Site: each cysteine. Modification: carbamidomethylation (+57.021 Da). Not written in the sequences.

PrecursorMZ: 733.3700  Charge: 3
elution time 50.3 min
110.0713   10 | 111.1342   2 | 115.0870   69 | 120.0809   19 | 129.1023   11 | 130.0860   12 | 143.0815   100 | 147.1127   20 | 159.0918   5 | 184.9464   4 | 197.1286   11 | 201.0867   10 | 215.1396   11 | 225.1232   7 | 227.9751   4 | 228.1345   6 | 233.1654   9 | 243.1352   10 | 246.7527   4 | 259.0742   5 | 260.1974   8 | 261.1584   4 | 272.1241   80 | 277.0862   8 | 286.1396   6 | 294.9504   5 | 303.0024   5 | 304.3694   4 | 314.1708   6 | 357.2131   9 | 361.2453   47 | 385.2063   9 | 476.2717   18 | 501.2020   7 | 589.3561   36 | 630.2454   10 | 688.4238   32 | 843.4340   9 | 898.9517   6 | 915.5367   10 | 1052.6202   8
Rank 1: [Carbamyl]-AAELEMELNEHSLVIDTLK - 0.90
Elemental formula: C94H156N24O34S | Calculated monoisotopic mass: 2197.0936 Da | Explained intensity: 30% | Protein's organism: Homo sapiens | Order not fixed by the main ion series: A1-L13
Matched peaks: 110.07 = imm(H), 129.10 = y1-H2O, 130.09 = y1-NH3, 147.11 = y1, 260.20 = y2, 314.17 = internal AEL, 361.25 = y3, 476.27 = y4, 589.36 = y5, 688.42 = y6

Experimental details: The sample was taken from Homo sapiens. The peptides come from proteins digested with trypsin. Tandem mass spectra were obtained by HCD.